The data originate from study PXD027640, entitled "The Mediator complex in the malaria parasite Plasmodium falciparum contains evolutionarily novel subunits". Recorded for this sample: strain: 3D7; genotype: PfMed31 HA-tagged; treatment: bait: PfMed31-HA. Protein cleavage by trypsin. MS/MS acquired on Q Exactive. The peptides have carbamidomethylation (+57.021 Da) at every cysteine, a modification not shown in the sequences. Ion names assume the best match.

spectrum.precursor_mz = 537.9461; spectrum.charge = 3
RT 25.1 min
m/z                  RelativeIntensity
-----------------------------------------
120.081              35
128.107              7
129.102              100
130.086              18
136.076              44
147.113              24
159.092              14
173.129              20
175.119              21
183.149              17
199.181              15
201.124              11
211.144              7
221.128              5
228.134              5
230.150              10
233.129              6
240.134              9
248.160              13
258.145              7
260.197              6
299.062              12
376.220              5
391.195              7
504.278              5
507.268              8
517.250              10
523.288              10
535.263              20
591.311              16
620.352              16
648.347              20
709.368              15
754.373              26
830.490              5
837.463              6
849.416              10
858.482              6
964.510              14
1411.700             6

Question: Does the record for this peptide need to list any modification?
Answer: Modifications to report: none.

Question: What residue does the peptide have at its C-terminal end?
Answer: Lysine (K).

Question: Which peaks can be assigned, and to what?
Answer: {"imm(F)": 120.081, "y1-H2O": 129.102, "y1-NH3": 130.086, "y1": 147.113, "imm(W)": 159.092, "a2": 173.129, "b2": 201.124, "y2-H2O": 230.150, "y2": 248.160, "y3": 376.220, "y4": 523.288, "y5": 709.368, "y6": 837.463, "y11": 1411.700}

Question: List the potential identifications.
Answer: {"VTKEDAMKWFQTK": "99%"}

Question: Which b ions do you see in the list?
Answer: b2.

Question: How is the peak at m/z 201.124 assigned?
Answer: The peak at m/z 201.124 comes from b2, that is, the first 2 residues (VT), charge 1+.

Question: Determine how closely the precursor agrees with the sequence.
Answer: Computed m/z 537.9448, giving +2.4 ppm error.